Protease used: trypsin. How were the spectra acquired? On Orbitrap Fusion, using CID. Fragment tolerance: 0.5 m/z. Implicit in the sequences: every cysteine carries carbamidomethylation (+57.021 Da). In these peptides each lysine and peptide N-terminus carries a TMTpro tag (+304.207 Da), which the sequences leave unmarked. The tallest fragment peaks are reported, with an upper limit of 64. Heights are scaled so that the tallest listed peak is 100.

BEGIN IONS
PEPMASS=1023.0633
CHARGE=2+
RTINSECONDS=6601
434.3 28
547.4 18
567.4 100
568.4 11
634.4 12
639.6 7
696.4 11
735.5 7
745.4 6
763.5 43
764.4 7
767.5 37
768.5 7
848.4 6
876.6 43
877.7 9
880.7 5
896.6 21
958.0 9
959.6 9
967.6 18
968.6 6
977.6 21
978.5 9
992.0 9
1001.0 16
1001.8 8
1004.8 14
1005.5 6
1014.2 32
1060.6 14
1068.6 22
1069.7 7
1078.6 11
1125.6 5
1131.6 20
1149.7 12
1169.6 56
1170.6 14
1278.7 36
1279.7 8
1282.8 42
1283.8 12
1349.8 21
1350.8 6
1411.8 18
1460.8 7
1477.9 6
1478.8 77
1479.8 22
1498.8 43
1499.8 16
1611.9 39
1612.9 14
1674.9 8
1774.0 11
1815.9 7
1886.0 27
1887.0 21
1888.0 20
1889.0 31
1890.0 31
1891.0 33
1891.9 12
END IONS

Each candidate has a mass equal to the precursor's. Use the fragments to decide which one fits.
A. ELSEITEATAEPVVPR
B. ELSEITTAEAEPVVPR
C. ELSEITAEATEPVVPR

B

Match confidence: confident, 99%
Peaks accounted for:
b1: 434.3
b2: 547.4
y5: 567.4
y5 isotope: 568.4
b3: 634.4
y6: 696.4
a4: 735.5
b4-H2O: 745.4
b4: 763.5
b4 isotope: 764.4
y7: 767.5
y7 isotope: 768.5
a5: 848.4
b5: 876.6
b5 isotope: 877.7
y8: 896.6
b6-H2O: 959.6
y9: 967.6
y9 isotope: 968.6
b6: 977.6
b6 isotope: 978.5
precursor-H2O++: 1014.2
b7-H2O: 1060.6
y10: 1068.6
y10 isotope: 1069.7
b7: 1078.6
b8-H2O: 1131.6
b8: 1149.7
y11: 1169.6
y11 isotope: 1170.6
b9: 1278.7
b9 isotope: 1279.7
y12: 1282.8
y12 isotope: 1283.8
b10: 1349.8
b10 isotope: 1350.8
y13: 1411.8
b11-H2O: 1460.8
b11: 1478.8
b11 isotope: 1479.8
y14: 1498.8
y14 isotope: 1499.8
y15: 1611.9
y15 isotope: 1612.9
b13: 1674.9
b14: 1774.0